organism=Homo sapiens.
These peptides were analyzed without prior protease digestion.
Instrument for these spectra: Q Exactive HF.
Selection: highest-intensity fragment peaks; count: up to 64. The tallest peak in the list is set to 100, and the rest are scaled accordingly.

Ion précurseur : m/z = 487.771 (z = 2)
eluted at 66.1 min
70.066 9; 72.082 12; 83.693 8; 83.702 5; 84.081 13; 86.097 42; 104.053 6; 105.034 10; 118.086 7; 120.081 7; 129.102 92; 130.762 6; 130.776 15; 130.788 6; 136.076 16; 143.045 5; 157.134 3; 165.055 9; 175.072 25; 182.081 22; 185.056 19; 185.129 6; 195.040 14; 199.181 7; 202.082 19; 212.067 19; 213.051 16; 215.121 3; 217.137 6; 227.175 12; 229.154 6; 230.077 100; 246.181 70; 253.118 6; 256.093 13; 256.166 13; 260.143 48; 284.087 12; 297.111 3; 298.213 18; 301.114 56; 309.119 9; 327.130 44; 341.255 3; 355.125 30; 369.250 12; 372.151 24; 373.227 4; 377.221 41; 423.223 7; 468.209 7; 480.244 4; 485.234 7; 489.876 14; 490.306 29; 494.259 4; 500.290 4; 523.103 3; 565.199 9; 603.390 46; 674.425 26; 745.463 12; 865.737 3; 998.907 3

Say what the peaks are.
118.086 → y1 +V
246.181 → y2 +K
377.221 → y3 +M
490.306 → y4 +I
603.390 → y5 +I
674.425 → y6 +A
745.463 → y7 +A
230.077 → b2 +DN
301.114 → b3 +A
372.151 → b4 +A
485.234 → b5 +I
229.154 → y2-NH3
212.067 → b2-H2O
213.051 → b2-NH3
284.087 → b3-NH3
355.125 → b4-NH3
468.209 → b5-NH3
202.082 → a2
157.134 → int AI-CO
185.129 → int AI
199.181 → int II-CO
227.175 → int II
256.166 → int AAI
260.143 → int MK
298.213 → int AII
369.250 → int AAII
373.227 → int IMK
72.082 → immonium V
84.081 → immonium K-NH3
86.097 → immonium L/I
104.053 → immonium M

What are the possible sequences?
{"DNAAIIMKV": "99%"}

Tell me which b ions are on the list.
b2, b3, b4 and b5.

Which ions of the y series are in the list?
y1, y2, y3, y4, y5, y6 and y7.

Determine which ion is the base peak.
That peak, m/z 230.077, is b2: the first 2 residues (DN), charge 1+.